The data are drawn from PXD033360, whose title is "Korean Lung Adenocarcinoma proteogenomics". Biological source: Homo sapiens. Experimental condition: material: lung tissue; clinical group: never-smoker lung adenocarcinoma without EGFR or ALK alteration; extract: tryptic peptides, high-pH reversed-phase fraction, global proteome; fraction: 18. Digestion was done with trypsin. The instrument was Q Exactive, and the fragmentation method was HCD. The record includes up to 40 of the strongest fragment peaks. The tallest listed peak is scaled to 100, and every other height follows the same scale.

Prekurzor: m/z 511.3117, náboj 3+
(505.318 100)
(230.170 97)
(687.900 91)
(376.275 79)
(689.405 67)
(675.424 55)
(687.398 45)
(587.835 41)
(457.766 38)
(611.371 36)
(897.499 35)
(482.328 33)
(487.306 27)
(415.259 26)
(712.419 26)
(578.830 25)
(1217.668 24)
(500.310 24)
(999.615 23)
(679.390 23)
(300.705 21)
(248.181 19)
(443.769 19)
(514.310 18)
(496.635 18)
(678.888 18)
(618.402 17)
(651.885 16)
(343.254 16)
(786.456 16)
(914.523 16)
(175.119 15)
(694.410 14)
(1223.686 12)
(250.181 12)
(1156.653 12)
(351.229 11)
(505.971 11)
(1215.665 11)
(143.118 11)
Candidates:
  (tmt)-LRETQGIEK(tmt)	99%
Mods: a TMT 6/10/11-plex tag on the N-terminus and a TMT 6/10/11-plex tag on K9; Formula: C61[13C]8H120N16[15N]2O20; Taxon: Homo sapiens; Order not shown by the fragments: E3-Q5
Ion assignments: y1 +K(tmt) 376.28, y2 +E 505.32, y3 +I 618.40, y4 +G 675.42, b1 +(tmt)-L 343.25, b2++ +R 250.18, b6 914.52, b6++ 457.77, b7++ +I 514.31, b8 +E 1156.65, b8++ 578.83, y2-H2O 487.31, y5-NH3 786.46, b2-NH3 482.33, b3-NH3 611.37, b4-NH3 712.42, b6-NH3 897.50, whole tag 230.17